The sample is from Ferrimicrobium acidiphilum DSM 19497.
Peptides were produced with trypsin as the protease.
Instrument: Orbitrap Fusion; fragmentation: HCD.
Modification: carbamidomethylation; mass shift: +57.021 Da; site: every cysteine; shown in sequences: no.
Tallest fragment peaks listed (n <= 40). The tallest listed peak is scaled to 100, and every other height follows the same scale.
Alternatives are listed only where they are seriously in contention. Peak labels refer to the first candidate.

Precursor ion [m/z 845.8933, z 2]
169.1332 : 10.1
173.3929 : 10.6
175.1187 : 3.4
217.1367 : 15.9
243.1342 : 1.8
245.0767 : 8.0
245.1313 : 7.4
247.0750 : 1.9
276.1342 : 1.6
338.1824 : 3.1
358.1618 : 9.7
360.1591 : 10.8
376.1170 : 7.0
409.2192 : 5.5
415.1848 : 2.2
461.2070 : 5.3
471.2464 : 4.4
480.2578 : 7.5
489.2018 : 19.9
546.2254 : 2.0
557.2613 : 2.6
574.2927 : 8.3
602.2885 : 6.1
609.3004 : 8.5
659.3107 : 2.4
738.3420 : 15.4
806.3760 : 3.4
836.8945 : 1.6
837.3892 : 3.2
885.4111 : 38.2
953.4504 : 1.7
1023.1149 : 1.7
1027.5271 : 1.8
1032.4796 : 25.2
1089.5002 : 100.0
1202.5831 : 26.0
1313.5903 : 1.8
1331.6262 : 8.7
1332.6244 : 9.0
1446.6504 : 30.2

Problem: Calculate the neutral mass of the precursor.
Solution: By the relation M = (m/z − 1.00728) × 2, M is 1689.772 Da.

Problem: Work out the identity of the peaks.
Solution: {"y1": 175.1187, "a2": 217.1367, "internal-EL": 243.1342, "internal-DE": 245.0767, "b2": 245.1313, "internal-MD": 247.0750, "y2": 338.1824, "internal-DEL": 358.1618, "b3": 360.1591, "internal-MDE": 376.1170, "y3": 409.2192, "internal-DELG": 415.1848, "a4": 461.2070, "y4": 480.2578, "b4": 489.2018, "a5": 574.2927, "b5": 602.2885, "y5": 609.3004, "b6": 659.3107, "y6": 738.3420, "b7": 806.3760, "parent-18^2": 836.8945, "parent-18^2 M+1": 837.3892, "y7": 885.4111, "b8": 953.4504, "y8": 1032.4796, "y9": 1089.5002, "y10": 1202.5831, "y11": 1331.6262, "y11 M+1": 1332.6244, "y12": 1446.6504}

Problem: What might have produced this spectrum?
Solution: LMDELGFFEEAAYR
Confidence: near certain
Close rivals: none in contention

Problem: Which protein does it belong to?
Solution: DUF885 domain-containing protein (FEAC_05090, A0A0D8FX93), residues 417 to 430.